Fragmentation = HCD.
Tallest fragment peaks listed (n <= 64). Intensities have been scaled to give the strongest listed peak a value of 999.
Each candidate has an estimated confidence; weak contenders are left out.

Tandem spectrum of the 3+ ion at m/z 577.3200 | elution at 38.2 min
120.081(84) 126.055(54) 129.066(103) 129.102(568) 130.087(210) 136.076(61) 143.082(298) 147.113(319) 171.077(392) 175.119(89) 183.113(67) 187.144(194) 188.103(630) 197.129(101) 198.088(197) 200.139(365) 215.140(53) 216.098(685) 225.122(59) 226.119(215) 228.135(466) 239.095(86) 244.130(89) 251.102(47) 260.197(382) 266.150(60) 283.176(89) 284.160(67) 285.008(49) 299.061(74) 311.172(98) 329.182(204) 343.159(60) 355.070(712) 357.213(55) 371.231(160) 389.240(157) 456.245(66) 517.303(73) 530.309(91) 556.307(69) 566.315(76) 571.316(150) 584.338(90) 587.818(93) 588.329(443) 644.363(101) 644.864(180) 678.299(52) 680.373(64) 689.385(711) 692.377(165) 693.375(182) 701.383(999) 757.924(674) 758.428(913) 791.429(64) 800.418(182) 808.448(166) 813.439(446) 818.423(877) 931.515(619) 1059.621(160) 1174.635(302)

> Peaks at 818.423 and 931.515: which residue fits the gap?
The peaks are 113.092 apart, matching leucine or isoleucine (L/I) with residue mass 113.084.

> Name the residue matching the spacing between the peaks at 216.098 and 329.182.
It works out to 113.084, which fits leucine or isoleucine (L/I) (residue mass 113.084).

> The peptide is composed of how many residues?
Residue count: 15.

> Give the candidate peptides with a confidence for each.
NTLNIDKLKIETAQE
Est. probability: 90%

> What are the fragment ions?
y7: 818.423
y8: 931.515
y9++: 530.309
y10: 1174.635
y10++: 587.818
y11++: 644.363
y12++: 701.383
y13++: 757.924
y14++: 808.448
b2: 216.098
b3: 329.182
b5: 556.307
y7-H2O: 800.418
y12-H2O++: 692.377
b2-H2O: 198.088
b3-H2O: 311.172
a2: 188.103
p-H2O+++: 571.316
internal TL-CO: 187.144
internal TL-H2O: 197.129
internal LN-CO: 200.139
internal TL: 215.140
internal LN: 228.135
internal DK: 244.130
internal NID: 343.159
internal IDK: 357.213
internal KIE: 371.231
internal LNID: 456.245
y13++ M+1: 758.428

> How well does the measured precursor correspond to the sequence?
Since the calculated m/z is 577.3159, the error works out to +7.2 ppm.

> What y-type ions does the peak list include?
y7, y8, y9, y10, y11, y12, y13 and y14.

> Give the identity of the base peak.
Assignment for m/z 701.383: y12++, i.e. the last 12 residues (NIDKLKIETAQE), charge 2+.

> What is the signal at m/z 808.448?
m/z 808.448 is y14++: the last 14 residues (TLNIDKLKIETAQE), charge 2+.